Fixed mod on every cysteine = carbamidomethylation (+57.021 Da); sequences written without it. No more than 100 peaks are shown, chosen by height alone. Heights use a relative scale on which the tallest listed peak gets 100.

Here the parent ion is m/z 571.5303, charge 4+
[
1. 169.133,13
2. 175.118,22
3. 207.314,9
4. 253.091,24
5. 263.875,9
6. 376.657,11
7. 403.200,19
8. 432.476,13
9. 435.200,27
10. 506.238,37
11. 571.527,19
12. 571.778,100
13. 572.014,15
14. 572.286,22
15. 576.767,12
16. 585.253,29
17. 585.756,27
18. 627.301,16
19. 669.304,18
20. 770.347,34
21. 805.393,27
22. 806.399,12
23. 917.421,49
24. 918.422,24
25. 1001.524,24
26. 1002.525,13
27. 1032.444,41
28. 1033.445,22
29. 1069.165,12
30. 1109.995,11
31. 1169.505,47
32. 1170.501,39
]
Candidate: ITTRGQFNPVHDFTYAMER
Match confidence: 90%
PTMs: none | Elemental formula: C101H151N29O30S | Mass error: +0.8 ppm | Explained intensity: 58% | Bonds covered: 8 of 18 | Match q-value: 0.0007 | From protein: Mitochondrial SSU ribosomal protein (ECC02_002768, A0A7J6YC73) | Residues: 39-57 | Protein's organism: Trypanosoma cruzi | Cleavage: one end was not made by the enzyme
Annotated peaks: 175.12 -> y1; 253.09 -> int HD; 435.20 -> y3; 506.24 -> y4; 571.53 -> p⁴⁺; 585.25 -> y9²⁺; 585.76 -> y9²⁺ iso1; 669.30 -> y5; 770.35 -> y6; 917.42 -> y7; 918.42 -> y7 iso1; 1032.44 -> y8; 1033.45 -> y8 iso1; 1169.51 -> y9; 1170.50 -> y9 iso1

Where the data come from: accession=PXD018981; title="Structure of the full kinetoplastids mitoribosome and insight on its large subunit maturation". Species listed for the study: Leishmania tarentolae and Trypanosoma cruzi cruzi. Protein cleavage by trypsin. For these measurements the instrument was Q Exactive.